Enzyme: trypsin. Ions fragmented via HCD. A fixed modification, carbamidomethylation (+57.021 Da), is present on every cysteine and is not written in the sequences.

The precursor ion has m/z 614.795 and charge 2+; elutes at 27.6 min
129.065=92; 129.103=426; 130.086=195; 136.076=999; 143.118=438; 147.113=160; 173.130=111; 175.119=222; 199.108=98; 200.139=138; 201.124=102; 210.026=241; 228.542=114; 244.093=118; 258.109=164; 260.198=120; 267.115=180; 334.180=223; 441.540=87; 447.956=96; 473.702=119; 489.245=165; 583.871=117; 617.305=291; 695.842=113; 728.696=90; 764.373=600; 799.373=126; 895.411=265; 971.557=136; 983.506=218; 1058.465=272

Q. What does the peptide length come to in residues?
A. Number of residues: 10.

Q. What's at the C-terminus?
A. Arginine, written R.

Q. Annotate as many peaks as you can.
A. 175.119 y1, 489.245 y4, 617.305 y5, 764.373 y6, 895.411 y7, 1058.465 y8, 334.180 b3, 143.118 a2, 244.093 int(NE), 136.076 immonium Y

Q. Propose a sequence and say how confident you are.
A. GIYMFQANER - confident, 99%